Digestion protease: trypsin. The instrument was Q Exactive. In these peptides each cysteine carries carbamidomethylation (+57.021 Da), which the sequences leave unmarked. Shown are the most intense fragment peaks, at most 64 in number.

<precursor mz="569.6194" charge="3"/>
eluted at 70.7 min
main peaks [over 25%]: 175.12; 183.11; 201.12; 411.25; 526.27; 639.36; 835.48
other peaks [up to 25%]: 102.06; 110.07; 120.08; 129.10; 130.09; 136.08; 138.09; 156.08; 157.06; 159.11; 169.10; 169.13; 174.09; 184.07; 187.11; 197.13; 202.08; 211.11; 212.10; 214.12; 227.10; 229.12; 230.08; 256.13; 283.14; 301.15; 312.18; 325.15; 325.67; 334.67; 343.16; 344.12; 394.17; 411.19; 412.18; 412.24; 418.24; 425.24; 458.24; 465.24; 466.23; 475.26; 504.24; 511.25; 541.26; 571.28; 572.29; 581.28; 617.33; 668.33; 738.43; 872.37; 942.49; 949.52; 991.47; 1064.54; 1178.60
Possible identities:
- EVNSVNDNPVIDVHR: 99%
Elemental formula: C71H115N23O26; Mass error: -1.2 ppm; Share of listed intensity explained: 75%; Bond coverage: 12 of 14; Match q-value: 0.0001; Residues whose order the peaks leave open: E1-V2, S4-V5
Annotation: 835.48 y7, 639.36 y5, 201.12 a2, 526.27 y4, 411.25 y3, 175.12 y1, 418.24 y7²⁺, 738.43 y6, 211.11 b2-H2O, 169.13 internal PV-CO, 230.08 internal ND, 202.08 internal NS, 312.18 y2, 1178.60 y10, 283.14 internal VNS-H2O, 110.07 imm(H), 325.15 b3-H2O, 102.06 a1, 229.12 b2, 412.18 b4-H2O, 949.52 y8, 159.11 internal SV-CO, 344.12 internal NDN, 1064.54 y9, 174.09 internal NS-CO, 214.12 internal VN, 301.15 internal VNS, 184.07 internal NS-H2O, 187.11 internal SV, 197.13 internal PV, 465.24 internal IDVH, 581.28 y10-NH3²⁺, 169.10 internal SV-H2O, 475.26 y8²⁺, 872.37 b8, 343.16 b3, 212.10 internal NP, 511.25 b5-H2O